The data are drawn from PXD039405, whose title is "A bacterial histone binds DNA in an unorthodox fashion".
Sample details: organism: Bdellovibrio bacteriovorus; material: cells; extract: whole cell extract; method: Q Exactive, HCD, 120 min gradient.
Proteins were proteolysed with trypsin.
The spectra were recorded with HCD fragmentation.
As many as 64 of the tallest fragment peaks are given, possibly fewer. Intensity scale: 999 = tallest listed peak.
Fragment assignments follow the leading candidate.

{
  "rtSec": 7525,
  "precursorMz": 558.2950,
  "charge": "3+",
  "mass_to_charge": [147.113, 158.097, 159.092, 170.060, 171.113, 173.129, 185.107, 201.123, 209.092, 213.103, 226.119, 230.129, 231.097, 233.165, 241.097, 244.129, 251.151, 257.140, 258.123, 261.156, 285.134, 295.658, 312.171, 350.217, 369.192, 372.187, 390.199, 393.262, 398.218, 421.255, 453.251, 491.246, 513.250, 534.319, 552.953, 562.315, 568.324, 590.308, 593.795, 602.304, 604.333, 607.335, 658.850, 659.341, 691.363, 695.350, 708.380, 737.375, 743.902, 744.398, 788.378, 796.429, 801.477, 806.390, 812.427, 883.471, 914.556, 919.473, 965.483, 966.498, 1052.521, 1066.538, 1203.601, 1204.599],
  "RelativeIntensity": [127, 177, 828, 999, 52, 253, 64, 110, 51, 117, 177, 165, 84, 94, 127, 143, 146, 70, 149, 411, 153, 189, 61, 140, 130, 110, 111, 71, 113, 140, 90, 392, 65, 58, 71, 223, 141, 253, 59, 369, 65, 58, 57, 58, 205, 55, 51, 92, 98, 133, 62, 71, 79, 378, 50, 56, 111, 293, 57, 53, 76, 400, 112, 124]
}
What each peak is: 147.113: y1 | 261.156: y2 | 390.199: y3 | 491.246: y4 | 604.333: y5 | 691.363: y6 | 806.390: y7 | 919.473: y8 | 1066.538: y9 | 1203.601: y10 | 602.304: y10^2+ | 658.850: y11^2+ | 708.380: y12^2+ | 743.902: y13^2+ | 258.123: b2 | 607.335: b5 | 244.129: y2-NH3 | 372.187: y3-H2O | 788.378: y7-H2O | 593.795: y10-NH3^2+ | 230.129: a2 | 171.113: int AV | 173.129: int SI-CO | 201.123: int SI | 231.097: int TE | 251.151: int IH | 257.140: int HF-CO | 285.134: int HF | 350.217: int VIH | 398.218: int IHF | 421.255: int AVIH | 513.250: int HFID | 159.092: immonium W | 744.398: y13^2+ isotope | 1204.599: y10 isotope
Likeliest peptide: WAVIHFIDSITENK, secure
Mods: none
Chemical formula: C78H117N19O22
Calculated mass: 1671.8621 Da
Mass error: +0.7 ppm
Explained intensity: 62%
Bond coverage: 13 of 13
Species: Bdellovibrio bacteriovorus
Measured neutral mass: 1671.863 Da
Residues the ladder does not order: none